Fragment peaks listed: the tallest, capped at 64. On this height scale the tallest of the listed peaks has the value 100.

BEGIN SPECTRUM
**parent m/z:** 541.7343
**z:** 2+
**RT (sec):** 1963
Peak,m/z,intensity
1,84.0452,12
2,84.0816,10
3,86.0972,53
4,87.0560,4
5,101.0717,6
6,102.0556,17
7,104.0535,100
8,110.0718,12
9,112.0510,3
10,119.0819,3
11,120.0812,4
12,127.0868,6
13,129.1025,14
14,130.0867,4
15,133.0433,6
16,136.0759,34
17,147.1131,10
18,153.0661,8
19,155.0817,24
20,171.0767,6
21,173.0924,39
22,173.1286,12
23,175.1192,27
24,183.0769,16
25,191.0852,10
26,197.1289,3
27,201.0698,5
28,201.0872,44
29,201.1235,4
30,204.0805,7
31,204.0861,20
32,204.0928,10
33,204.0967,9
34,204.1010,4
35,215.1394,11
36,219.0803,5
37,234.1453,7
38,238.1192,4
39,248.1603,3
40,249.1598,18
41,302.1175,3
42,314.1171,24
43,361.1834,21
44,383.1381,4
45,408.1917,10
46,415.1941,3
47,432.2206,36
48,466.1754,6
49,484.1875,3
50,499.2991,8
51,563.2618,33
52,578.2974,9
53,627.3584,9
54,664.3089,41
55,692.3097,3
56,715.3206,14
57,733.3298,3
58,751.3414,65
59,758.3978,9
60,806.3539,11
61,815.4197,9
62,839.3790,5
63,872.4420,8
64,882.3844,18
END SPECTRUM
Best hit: EAMSTMAGER, almost certain
Theoretical neutral mass: 1081.4532 Da
Error: +0.8 ppm
Backbone bonds with an ion: 7 of 9
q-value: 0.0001
Residues the ladder does not order: E1-A2, G8-E9
Ion assignments:
104.0535	Imm-M
751.3414	y7
201.0872	b2
664.3089	y6
173.0924	a2
432.2206	y4
563.2618	y5
175.1192	y1
314.1171	b3-H2O
361.1834	y3
882.3844	y8
102.0556	a1
183.0769	b2-H2O
84.0452	Imm-E-H2O
191.0852	internal MS-CO
219.0803	internal MS
201.0698	internal MS-H2O
733.3298	y7-H2O
415.1941	y4-NH3

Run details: Digested with trypsin. Measured on Q Exactive.